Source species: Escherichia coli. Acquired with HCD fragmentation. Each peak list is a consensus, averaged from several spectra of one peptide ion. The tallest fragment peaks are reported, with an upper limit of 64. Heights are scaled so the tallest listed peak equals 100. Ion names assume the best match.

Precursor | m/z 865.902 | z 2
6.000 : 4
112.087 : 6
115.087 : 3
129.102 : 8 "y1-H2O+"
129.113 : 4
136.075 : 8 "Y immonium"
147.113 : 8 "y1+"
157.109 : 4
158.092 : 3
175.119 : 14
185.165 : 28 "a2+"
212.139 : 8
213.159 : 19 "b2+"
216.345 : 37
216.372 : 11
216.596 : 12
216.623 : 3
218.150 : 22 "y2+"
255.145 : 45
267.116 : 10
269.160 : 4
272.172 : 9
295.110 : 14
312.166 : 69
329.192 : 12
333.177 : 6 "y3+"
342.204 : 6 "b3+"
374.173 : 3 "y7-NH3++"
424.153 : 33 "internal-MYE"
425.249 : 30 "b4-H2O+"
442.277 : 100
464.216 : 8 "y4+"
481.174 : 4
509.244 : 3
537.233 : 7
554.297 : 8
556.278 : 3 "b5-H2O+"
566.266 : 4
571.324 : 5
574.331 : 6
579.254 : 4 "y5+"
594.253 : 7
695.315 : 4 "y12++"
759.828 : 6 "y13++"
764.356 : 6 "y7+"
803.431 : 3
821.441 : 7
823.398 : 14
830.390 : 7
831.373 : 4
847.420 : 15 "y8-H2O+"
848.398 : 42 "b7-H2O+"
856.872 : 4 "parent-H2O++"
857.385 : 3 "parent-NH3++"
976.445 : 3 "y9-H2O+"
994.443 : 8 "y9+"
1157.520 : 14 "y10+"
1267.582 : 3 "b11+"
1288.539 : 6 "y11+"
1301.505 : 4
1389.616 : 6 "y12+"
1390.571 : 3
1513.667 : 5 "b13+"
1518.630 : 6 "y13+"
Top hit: VIETMYETGKDMN[Deamidated]AK [99%]
Calculated mass: 1729.7903 Da
Cleavages seen: 11 of 14
Order not fixed by the main ion series: V1-I2, E7-T8, G9-K10